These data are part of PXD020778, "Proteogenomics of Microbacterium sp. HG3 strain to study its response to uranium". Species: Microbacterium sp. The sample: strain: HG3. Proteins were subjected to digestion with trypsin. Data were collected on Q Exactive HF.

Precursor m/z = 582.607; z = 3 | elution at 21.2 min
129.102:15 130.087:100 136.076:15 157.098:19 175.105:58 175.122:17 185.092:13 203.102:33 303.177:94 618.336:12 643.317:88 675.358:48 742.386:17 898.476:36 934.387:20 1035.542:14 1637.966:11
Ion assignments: 129.102 = internal GV-CO | 136.076 = imm(Y) | 157.098 = internal GV | 175.105 = a2 | 175.122 = y1 | 185.092 = b2-H2O | 203.102 = b2 | 303.177 = y2 | 643.317 = y5 | 742.386 = y6 | 898.476 = y8 | 1035.542 = y9
Top candidate: TTTDYEHGVVPQDQR
Estimated probability: 99%
Chemical formula: C73H112N22O28
Calculated mass: 1744.8016 Da
Measured neutral mass: 1744.799 Da
Order not shown by the fragments: T3-E6, G8-V9, P11-D13